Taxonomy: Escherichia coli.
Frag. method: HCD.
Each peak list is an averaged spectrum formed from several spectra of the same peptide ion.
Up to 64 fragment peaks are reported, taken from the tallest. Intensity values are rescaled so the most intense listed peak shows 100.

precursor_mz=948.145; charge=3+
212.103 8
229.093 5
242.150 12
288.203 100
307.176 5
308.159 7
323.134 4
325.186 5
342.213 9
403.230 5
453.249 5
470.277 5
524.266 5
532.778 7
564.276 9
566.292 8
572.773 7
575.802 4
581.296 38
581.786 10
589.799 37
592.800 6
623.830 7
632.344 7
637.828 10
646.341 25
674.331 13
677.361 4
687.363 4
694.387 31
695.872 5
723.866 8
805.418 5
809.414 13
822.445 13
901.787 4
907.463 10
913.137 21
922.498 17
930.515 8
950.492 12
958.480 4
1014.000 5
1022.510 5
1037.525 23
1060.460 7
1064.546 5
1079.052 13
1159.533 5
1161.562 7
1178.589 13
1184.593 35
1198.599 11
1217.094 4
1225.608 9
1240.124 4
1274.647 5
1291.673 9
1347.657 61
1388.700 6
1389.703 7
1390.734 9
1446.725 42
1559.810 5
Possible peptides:
* LQM[+57.0215]QQLQQNNIVYFDLDKYDIR | 99%
Elemental formula: C126H196N34O39S | Calculated monoisotopic mass: 2841.4120 Da | Share of listed intensity explained: 53% | Bonds covered: 15 of 21 | Protein match: Peptidoglycan-associated lipoprotein (pal, P0A912) | Residues: 60-81 | Species: Escherichia coli | Residues the ladder does not order: L1-Q2, M3-Q5, Q8-N10, I21-R22
Labelled peaks:
229.093 internal NN
242.150 b2
288.203 y2
403.230 y3
566.292 y4
592.800 y9^2
674.331 y10^2
677.361 y5-NH3
694.387 y5
723.866 y11^2
809.414 y6
922.498 y7
958.480 y15^2
1014.000 y16-NH3^2
1022.510 y16^2
1037.525 y8
1079.052 y17^2
1184.593 y9
1198.599 y19-NH3^2
1347.657 y10
1446.725 y11
1559.810 y12